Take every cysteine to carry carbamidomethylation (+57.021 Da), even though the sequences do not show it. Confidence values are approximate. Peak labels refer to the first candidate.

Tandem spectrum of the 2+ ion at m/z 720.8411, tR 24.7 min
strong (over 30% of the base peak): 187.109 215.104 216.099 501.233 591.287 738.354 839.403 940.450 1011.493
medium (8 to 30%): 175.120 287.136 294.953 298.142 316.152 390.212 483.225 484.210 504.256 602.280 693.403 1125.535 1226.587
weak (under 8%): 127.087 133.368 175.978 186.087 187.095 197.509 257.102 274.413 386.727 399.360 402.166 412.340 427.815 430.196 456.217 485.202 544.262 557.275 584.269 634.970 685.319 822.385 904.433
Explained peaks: 175.120: y1 +R; 390.212: y3 +SQ; 504.256: y4 +N; 591.287: y5 +S; 738.354: y6 +F; 839.403: y7 +T; 940.450: y8 +T; 1011.493: y9 +A; 1125.535: y10 +N; 1226.587: y11 +T; 215.104: b2 +DV; 316.152: b3 +T; 430.196: b4 +N; 501.233: b5 +A; 602.280: b6 +T; 822.385: y7-NH3; 298.142: b3-H2O; 483.225: b5-H2O; 484.210: b5-NH3; 584.269: b6-H2O; 685.319: b7-H2O; 187.109: a2; 186.087: internal-NA; 216.099: internal-TN; 287.136: internal-TNA
Leading candidate: DVTNATTFSNSQR
P(correct): 99%
Alternative assignments: none
Mods: none
Matched intensity: 87%
From protein: Ras-related protein Rab-7L1 (RAB29, O14966)
Location: 89-101
Observed mass: 1439.668 Da
Residues the ladder does not order: D1-V2, S11-Q12

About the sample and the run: The sample analysed here came from Homo sapiens. How were the ions fragmented? By HCD.